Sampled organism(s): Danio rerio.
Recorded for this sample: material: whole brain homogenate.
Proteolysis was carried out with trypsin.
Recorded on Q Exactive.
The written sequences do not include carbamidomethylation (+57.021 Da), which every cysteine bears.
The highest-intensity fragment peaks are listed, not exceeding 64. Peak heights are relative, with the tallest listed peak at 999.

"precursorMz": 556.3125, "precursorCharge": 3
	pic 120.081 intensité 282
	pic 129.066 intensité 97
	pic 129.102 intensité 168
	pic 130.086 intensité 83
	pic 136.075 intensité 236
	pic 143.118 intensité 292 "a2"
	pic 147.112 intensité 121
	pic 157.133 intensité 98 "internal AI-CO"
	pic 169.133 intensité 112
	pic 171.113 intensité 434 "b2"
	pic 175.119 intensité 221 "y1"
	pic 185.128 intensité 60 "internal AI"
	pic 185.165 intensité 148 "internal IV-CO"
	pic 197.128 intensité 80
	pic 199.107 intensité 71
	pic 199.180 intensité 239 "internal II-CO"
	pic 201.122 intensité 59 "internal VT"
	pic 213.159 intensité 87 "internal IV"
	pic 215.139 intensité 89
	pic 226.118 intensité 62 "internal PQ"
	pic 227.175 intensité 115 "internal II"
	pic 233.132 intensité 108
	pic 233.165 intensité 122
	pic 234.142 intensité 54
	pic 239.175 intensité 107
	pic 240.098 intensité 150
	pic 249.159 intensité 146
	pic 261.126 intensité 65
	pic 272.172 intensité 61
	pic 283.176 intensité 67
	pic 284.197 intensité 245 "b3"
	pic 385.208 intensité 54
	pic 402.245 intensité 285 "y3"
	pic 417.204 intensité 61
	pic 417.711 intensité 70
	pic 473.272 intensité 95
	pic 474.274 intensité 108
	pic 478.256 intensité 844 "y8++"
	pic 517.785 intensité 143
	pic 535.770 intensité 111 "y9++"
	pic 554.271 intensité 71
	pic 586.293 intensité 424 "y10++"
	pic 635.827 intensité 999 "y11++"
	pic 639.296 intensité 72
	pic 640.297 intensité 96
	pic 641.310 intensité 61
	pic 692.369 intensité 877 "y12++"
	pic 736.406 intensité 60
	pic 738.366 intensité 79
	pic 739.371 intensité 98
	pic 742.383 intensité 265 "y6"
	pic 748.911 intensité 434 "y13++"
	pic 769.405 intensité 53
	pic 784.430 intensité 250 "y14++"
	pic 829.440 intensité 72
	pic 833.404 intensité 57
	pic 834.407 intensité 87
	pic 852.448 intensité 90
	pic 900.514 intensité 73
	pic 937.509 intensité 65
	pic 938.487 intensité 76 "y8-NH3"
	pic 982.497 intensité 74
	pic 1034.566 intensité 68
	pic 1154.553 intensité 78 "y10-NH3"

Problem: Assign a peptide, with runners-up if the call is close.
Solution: VAIIVTDGRPQDNIR
Chance of being right: 99%

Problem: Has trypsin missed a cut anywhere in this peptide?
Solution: No missed sites.

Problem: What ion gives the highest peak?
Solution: The peak at m/z 635.827 is assigned to y11++, which represents the last 11 residues (VTDGRPQDNIR), charge 2+.